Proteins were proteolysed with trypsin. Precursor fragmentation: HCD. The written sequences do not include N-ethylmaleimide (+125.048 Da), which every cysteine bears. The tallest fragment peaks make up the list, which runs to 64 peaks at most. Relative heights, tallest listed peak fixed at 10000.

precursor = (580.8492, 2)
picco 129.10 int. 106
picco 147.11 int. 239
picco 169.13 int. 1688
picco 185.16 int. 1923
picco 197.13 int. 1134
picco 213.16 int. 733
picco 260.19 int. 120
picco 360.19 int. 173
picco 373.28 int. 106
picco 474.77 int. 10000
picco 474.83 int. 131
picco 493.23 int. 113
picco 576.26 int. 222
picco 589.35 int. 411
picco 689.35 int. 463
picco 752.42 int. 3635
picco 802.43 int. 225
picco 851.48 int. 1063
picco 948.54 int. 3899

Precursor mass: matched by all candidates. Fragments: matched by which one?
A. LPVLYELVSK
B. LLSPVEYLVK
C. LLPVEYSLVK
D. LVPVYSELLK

D, LVPVYSELLK. Matched b and y ions stand at 2 for A, 2 for B, 2 for C and 9 for D.

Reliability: 99%
Marked peaks: y1-H2O at 129.10, y1 at 147.11, internal VP-CO at 169.13, a2 at 185.16, internal VP at 197.13, b2 at 213.16, y2 at 260.19, internal PVY at 360.19, y3 at 373.28, y8^2 at 474.77, internal YSEL at 493.23, internal PVYSE at 576.26, y5 at 589.35, internal PVYSEL at 689.35, y6 at 752.42, y7 at 851.48, y8 at 948.54